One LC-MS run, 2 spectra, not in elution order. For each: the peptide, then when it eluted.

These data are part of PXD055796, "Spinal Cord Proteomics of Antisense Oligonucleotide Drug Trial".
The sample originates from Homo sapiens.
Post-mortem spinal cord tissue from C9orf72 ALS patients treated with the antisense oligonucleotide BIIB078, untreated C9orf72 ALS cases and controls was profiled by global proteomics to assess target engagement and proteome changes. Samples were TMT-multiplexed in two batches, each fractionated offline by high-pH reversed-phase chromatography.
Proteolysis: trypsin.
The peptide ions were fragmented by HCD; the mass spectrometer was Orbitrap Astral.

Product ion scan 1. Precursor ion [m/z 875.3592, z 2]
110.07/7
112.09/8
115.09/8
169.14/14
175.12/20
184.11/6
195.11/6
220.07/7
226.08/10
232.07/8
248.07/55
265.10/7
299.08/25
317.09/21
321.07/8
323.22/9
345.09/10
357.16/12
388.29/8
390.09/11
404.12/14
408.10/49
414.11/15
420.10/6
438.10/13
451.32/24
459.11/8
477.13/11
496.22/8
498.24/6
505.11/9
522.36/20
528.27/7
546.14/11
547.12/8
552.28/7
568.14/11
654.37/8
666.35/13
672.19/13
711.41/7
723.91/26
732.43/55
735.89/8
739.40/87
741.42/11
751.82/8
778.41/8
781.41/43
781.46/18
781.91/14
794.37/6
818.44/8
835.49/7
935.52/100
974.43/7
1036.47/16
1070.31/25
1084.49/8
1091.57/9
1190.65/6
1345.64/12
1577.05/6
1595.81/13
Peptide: SC(cam)C(cam)SC(cam)C(cam)PVGC(cam)AK(tmtpro)
Reliability: very strong
Annotation: 220.07 -> a2; 248.07 -> b2; 357.16 -> int(C(cam)PV); 390.09 -> b3-H2O; 408.10 -> b3; 451.32 -> y1; 739.40 -> y4; 751.82 -> y10^2; 935.52 -> y6
RT: 1.7 min

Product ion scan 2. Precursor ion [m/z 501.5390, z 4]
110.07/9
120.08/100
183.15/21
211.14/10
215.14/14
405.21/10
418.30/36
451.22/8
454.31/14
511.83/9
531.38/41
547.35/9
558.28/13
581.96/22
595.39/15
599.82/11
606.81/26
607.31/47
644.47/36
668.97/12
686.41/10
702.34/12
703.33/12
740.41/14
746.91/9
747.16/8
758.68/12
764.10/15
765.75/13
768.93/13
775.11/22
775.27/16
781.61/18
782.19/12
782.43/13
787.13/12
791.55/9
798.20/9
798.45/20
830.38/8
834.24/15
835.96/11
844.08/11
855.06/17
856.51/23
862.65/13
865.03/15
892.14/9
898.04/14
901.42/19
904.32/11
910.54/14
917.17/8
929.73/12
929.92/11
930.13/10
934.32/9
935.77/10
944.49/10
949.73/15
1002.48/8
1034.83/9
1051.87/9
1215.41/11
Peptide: (tmtpro)-LLLFPLTAQHENFR
Reliability: very strong
Annotation: 110.07 -> imm(H); 120.08 -> imm(F); 418.30 -> b1; 451.22 -> y7^2; 531.38 -> b2; 558.28 -> y9^2; 606.81 -> y10^2; 644.47 -> b3; 702.34 -> y5; 791.55 -> b4; 830.38 -> y6; 901.42 -> y7; 1002.48 -> y8
RT: 12.5 min